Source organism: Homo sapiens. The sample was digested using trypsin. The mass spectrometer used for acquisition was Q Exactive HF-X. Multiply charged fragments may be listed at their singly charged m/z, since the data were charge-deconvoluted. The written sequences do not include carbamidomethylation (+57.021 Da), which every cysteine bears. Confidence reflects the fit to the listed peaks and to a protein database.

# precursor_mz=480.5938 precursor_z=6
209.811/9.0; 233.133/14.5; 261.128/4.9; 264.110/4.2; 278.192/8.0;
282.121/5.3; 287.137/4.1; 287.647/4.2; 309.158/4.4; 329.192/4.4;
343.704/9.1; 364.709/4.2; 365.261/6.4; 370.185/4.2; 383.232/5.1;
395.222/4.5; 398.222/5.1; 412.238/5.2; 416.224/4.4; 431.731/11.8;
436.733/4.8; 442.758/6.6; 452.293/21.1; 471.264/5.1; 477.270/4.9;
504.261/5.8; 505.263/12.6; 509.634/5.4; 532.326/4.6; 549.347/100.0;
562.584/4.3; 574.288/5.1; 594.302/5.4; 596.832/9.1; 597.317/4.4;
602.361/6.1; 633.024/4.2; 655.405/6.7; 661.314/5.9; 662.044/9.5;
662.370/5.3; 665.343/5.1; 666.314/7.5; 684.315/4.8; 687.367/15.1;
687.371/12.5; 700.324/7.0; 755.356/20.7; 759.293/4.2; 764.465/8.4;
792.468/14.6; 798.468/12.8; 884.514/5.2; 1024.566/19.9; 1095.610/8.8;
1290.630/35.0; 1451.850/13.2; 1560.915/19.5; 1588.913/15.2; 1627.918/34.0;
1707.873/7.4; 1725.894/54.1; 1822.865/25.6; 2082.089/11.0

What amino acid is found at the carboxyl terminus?
That is arginine (R).

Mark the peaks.
y3 365.261, y4 452.293, y5 549.347, y6++ 343.704, y8 884.514, y8++ 442.758, y12 1290.630, y19 2082.089, b3 282.121, b6 594.302, b7 665.343, b14 1451.850, b15 1588.913, y5-NH3 532.326, y9-H3PO4++ 477.270, y10-H3PO4 1024.566, y11-H3PO4 1095.610, y12-H3PO4++ 596.832, b3-H2O 264.110, a15 1560.915, internal-SAQ 287.137, internal-PIR[Label:13C(6)]PGQ 655.405

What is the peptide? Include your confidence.
GHSAQIAK[Label:2H(4)]PIR[Label:13C(6)]PGQHPAAS[Phospho]PTHPSAIR[Label:13C(6)]
Chance of being right: 99%

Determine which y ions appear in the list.
y3, y4, y5, y6, y8, y12 and y19.

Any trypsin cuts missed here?
Missed sites: 0.

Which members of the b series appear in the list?
b3, b6, b7, b14 and b15.